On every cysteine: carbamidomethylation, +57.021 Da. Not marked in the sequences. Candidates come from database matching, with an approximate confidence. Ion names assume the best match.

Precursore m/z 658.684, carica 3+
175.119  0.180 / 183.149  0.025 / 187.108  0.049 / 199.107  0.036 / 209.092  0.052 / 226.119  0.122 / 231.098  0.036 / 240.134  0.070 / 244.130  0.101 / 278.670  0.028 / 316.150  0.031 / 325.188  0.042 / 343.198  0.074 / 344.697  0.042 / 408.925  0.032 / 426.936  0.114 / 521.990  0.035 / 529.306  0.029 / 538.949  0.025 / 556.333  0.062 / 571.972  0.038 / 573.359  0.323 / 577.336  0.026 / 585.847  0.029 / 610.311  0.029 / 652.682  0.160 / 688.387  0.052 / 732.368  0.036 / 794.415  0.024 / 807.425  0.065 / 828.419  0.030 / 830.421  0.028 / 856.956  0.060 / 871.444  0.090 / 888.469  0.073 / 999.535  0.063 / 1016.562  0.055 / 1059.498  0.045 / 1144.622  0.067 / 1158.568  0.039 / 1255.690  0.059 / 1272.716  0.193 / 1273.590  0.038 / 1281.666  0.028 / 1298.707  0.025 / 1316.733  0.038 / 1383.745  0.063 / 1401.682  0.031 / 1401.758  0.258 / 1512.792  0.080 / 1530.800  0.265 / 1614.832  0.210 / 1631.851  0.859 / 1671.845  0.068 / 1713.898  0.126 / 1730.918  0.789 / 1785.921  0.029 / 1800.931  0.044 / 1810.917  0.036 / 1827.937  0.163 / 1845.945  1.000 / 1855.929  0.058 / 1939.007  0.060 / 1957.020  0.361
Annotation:
- y1, 175.119
- y4, 573.359
- y5, 688.387
- y5(2+), 344.697
- y7, 888.469
- y8, 1016.562
- y9, 1144.622
- y10, 1272.716
- y11, 1401.758
- y12, 1530.800
- y13, 1631.851
- y14, 1730.918
- y15, 1845.945
- b2, 244.130
- b3, 343.198
- b7, 830.421
- b12, 1401.682
- y4-NH3, 556.333
- y4-NH3(2+), 278.670
- y7-NH3, 871.444
- y8-NH3, 999.535
- y10-NH3, 1255.690
- y11-H2O, 1383.745
- y12-H2O, 1512.792
- y13-NH3, 1614.832
- y13-H2O(2+), 807.425
- y14-NH3, 1713.898
- y14-H2O(2+), 856.956
- y15-H2O, 1827.937
- b2-H2O, 226.119
- b3-H2O, 325.188
- parent-H2O(3+), 652.682
- internal-TE, 231.098
- internal-DVT, 316.150
Top candidate: KDVTEEKQKAEDNKRR (near certain, 99%)
Modified residues: none
Elemental formula: C80H140N28O30
Calculated mass: 1973.0290 Da
Explained intensity: 79%
Cleavages seen: 12 of 15
Peptide ends: one end was not made by the enzyme

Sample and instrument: The biological source of the sample is Caenorhabditis elegans. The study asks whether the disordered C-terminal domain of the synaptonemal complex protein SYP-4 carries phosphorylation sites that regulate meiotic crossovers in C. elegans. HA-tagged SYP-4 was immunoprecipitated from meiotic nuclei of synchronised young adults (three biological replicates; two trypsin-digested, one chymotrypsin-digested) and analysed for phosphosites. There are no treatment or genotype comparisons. Sample details: strain: syp-4::ha(ie29); gfp::cosa-1(meIs8); genotype: HA-tagged SYP-4, GFP-tagged COSA-1; material: meiotic nuclei from germline; time: young adult (48 hours after L1); medium: peptone-enriched nematode growth medium with E. coli OP50; treatment: bait: anti-HA antibody (SYP-4::HA); extract: anti-HA immunoprecipitation, in-gel digestion. The enzyme used for digestion was chymotrypsin.